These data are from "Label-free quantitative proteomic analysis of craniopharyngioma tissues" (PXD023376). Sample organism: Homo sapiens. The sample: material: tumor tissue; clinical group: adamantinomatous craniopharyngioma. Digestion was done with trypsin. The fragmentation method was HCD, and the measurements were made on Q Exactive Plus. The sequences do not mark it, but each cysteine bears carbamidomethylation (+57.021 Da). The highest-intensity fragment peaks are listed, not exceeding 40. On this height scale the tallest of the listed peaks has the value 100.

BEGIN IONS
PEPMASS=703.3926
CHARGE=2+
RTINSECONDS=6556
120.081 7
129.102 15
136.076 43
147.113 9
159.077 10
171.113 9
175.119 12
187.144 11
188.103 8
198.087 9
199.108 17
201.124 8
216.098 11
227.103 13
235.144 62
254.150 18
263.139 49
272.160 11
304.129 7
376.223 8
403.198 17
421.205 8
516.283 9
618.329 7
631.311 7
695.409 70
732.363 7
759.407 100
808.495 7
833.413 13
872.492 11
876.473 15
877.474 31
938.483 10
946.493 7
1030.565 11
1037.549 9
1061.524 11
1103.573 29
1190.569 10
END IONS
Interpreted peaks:
m/z 129.102: y1-H2O
m/z 136.076: immonium Y
m/z 147.113: y1
m/z 159.077: internal-SA
m/z 171.113: internal-LG
m/z 199.108: internal-PT
m/z 201.124: internal-IS
m/z 235.144: a2
m/z 254.150: internal-ISA-H2O
m/z 263.139: b2
m/z 272.160: internal-ISA
m/z 376.223: b3
m/z 516.283: b5-H2O
m/z 695.409: y7-CH4SO
m/z 759.407: y7
m/z 808.495: y8-CH4SO
m/z 872.492: y8
m/z 1030.565: y10
Peptide call: YVISAIPPTLGM[+15.9949]K (90%)
Chemical formula: C65H108N14O18S | Calculated monoisotopic mass: 1404.7687 Da | Share of listed intensity explained: 64% | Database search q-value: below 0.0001 | Protein match: Amine oxidase [flavin-containing] B (MAOB, P27338) | Measured neutral mass: 1404.771 Da | Residues whose order the peaks leave open: Y1-V2, S4-A5, P7-M12